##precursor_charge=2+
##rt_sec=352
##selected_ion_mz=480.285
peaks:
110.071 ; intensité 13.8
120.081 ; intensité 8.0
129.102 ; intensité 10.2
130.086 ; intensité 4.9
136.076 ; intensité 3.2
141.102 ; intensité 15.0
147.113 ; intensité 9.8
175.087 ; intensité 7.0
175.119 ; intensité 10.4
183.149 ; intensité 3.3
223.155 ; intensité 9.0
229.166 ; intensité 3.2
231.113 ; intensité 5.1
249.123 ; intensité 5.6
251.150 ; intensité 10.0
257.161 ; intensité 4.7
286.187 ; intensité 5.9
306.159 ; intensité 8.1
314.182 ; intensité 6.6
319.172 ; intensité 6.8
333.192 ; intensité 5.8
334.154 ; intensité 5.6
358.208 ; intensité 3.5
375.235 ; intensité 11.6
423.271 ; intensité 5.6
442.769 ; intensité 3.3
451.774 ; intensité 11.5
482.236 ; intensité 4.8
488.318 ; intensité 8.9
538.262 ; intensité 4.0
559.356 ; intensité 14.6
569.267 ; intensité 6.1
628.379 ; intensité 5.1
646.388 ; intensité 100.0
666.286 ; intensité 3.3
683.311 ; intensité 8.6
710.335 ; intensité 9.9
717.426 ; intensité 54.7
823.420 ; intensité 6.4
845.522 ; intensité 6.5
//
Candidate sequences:
  K[GG]ASAISIR (confidence 99%)
Modifications: a diglycine remnant of ubiquitin on K1
Elemental formula: C40H74N14O13
Theoretical neutral mass: 958.5560 Da
Matched intensity: 51%
From protein: PEST proteolytic signal-containing nuclear protein (Pcnp, Q6P8I4)
Species: Mus musculus
Residues the ladder does not order: S6-I7
Assignments:
175.119,y1
286.187,a2
314.182,b2
358.208,y3-17
375.235,y3
488.318,y4
559.356,y5
628.379,y6-18
646.388,y6
717.426,y7

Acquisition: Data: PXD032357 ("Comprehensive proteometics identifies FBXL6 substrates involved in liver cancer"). The sample was prepared from Mus musculus. The protease used was trypsin. MS instrument: Orbitrap Fusion | fragmentation: HCD.